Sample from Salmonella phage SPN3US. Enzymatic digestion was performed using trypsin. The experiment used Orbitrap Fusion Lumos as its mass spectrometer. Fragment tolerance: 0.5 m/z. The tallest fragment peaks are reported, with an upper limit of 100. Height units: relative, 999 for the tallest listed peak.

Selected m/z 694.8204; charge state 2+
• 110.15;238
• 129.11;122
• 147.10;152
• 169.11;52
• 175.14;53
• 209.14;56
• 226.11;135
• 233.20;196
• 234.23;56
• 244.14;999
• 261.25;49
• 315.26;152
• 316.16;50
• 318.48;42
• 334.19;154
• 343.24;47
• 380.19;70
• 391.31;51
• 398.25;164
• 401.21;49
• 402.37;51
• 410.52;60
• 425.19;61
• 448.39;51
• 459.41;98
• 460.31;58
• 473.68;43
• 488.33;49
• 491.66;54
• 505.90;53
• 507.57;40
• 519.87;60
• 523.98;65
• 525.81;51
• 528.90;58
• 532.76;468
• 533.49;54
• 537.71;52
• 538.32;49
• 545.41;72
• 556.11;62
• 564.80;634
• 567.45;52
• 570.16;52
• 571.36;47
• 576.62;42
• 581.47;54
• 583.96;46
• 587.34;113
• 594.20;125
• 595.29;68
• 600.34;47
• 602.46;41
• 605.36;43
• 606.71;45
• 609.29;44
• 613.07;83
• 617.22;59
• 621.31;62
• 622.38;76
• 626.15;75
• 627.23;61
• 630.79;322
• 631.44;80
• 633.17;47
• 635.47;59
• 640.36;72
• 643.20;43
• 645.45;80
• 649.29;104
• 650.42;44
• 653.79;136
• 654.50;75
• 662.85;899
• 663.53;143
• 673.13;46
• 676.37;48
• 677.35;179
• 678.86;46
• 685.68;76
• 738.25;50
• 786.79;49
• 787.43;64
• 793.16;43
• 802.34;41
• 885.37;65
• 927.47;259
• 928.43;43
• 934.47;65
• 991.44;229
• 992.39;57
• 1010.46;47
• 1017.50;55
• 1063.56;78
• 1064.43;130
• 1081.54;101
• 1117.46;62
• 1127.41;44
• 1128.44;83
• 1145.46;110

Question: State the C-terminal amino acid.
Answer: Lysine (K)

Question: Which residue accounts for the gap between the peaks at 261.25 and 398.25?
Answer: The gap equals 137.00 and corresponds to histidine (H), which has a residue mass of 137.06.

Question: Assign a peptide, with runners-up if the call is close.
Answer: M(+15.99)LHGM(+15.99)AEQGSAPK
Confidence: confident
Runners-up: none found

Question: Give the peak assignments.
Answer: 110.15 is immonium H, 129.11 is y1-H2O, 147.10 is y1, 226.11 is y2-H2O, 233.20 is a2, 244.14 is y2, 261.25 is b2, 315.26 is y3, 380.19 is b3-H2O, 398.25 is b3, 402.37 is y4, 459.41 is y5, 564.80 is y11++, 587.34 is y6, 787.43 is y8, 802.34 is b7, 934.47 is y9, 991.44 is y10, 992.39 is y10 iso1, 1117.46 is a11, 1127.41 is b11-H2O, 1128.44 is y11 or b11-NH3, 1145.46 is b11

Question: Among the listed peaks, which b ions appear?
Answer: b2, b3, b7 and b11.

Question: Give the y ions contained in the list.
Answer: y1, y2, y3, y4, y5, y6, y8, y9, y10 and y11.

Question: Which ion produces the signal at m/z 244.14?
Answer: Peak at m/z 244.14, assigned y2: the last 2 residues (PK), charge 1+.

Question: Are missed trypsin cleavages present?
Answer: Count: 0.